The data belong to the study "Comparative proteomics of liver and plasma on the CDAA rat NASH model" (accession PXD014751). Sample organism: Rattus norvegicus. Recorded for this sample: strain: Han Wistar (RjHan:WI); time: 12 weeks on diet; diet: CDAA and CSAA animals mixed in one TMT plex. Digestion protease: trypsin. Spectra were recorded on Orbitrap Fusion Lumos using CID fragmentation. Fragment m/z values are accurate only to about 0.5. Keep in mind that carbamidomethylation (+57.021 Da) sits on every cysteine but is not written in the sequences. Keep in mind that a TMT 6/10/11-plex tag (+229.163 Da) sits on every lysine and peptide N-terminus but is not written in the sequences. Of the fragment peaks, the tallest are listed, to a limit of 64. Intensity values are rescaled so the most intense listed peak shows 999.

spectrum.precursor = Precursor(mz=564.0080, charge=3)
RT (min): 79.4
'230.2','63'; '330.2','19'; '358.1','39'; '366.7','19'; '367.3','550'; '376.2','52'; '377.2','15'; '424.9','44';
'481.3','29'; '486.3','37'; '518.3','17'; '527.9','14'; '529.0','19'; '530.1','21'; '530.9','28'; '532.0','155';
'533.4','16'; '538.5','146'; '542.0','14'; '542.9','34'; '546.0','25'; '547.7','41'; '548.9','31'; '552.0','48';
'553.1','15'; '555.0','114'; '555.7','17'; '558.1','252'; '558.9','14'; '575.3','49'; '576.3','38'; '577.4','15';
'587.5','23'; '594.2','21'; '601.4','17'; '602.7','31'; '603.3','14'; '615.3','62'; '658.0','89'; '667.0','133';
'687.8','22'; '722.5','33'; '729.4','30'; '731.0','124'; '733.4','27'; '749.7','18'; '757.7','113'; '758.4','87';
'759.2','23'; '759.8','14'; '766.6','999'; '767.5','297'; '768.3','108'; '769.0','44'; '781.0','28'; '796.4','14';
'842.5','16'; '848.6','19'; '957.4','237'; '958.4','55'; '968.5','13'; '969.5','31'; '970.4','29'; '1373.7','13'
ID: QQENIDKK
Match confidence: secure
Next best: none close
PTMs: only the fixed ones
Elemental formula: C65[13C]12H131N16[15N]3O22
Mass error: -0.5 ppm
Matched intensity: 39%
Bonds covered: 7 of 7
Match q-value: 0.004
From protein: Diaphanous-related formin 2 (Diaph2, A0A8I5ZUN2)
Organism: Rattus norvegicus
Neutral mass: 1689.002 Da
Residues whose order the peaks leave open: none
Fragment matches: 367.3: y2^2+, 558.1: precursor-H2O^3+, 957.4: b6, 538.5: y5^2+, 667.0: y7^2+, 658.0: b7^2+ or y7-H2O^2+, 615.3: b3, 958.4: b6 iso1, 376.2: y1, 424.9: y3^2+, 358.1: b1, 486.3: b2, 602.7: y6^2+, 729.4: b4, 481.3: y4^2+, 733.4: y2, 842.5: b5, 377.2: y1 iso1